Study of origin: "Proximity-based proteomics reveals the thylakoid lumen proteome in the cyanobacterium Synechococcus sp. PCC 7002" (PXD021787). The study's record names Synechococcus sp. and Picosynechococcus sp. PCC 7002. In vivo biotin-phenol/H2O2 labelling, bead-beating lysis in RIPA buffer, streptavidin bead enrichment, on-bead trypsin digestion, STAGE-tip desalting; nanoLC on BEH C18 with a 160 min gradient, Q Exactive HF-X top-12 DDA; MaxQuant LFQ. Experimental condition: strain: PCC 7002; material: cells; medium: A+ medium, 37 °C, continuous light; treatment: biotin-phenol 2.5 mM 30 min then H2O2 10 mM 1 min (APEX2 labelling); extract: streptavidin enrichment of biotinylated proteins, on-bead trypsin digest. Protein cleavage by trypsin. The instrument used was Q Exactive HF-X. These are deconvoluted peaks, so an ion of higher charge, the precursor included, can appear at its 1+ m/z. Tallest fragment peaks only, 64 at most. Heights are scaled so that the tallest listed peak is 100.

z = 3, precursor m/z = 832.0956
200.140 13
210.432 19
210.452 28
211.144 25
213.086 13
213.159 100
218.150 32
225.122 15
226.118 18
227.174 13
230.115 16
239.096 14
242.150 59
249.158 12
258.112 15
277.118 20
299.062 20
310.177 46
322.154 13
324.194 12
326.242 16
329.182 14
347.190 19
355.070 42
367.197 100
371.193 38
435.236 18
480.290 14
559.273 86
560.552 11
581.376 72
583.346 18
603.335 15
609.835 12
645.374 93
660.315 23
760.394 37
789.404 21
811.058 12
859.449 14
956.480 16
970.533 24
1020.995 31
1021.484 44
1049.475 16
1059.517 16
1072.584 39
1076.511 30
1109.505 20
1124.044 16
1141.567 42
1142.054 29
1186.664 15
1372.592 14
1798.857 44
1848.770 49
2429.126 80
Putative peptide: unidentified
Neutral mass: 2493.265 Da